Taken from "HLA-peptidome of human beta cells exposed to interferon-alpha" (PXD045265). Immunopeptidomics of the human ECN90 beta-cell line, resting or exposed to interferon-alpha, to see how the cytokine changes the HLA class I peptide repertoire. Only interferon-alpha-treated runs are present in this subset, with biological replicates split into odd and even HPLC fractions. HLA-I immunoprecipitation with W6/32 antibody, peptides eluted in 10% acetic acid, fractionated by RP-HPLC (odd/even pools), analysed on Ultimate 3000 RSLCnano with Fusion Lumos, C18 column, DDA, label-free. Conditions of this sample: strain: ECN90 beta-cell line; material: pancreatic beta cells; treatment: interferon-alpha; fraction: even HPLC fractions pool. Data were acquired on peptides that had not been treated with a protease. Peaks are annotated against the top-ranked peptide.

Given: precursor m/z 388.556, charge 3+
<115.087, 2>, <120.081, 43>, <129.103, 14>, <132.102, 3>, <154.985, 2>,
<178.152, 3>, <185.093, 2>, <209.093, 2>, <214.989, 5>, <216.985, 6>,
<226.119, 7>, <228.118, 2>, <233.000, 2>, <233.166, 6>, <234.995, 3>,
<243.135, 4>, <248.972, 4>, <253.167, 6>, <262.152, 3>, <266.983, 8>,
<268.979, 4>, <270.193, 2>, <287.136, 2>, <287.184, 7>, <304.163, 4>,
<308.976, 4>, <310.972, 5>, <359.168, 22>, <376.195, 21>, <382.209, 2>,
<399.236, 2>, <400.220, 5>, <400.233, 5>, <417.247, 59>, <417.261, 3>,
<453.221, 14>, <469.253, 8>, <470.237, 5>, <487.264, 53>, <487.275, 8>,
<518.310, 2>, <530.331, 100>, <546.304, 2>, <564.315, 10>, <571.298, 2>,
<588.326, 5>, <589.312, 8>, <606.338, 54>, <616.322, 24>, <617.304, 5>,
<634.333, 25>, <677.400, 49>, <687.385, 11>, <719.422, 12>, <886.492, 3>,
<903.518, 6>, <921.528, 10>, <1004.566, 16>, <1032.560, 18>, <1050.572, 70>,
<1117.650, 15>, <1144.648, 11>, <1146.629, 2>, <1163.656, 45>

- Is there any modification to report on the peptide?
  None.

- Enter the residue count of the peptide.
  The peptide is 9 residues long.

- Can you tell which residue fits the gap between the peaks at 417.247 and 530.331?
  The residue matching the gap of 113.084 is leucine or isoleucine (L/I), residue mass 113.084.

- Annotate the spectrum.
  132.102 = y1+ +L | 417.247 = y3+ +RE | 530.331 = y4+ +I | 677.400 = y5+ +F | 359.168 = b3+ +SRD | 487.264 = b4+ +K | 634.333 = b5+ +F | 903.518 = b7+ +IR | 1032.560 = b8+ +E | 243.135 = y2-H2O+ | 399.236 = y3-H2O+ | 400.220 = y3-NH3+ | 469.253 = b4-H2O+ | 470.237 = b4-NH3+ | 616.322 = b5-H2O+ | 617.304 = b5-NH3+ | 886.492 = b7-NH3+ | 606.338 = a5+ | 1004.566 = a8+ | 1163.656 = parent+ | 270.193 = IR internal | 400.233 = RDK internal | 417.261 = FIR internal | 546.304 = FIRE internal | 120.081 = Imm-F

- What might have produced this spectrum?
  SRDKFIREL 99%

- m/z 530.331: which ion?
  It is y4+ at m/z 530.331: the last 4 residues (IREL), charge 1+.

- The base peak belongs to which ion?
  The peak at m/z 530.331 is y4+: the last 4 residues (IREL), charge 1+.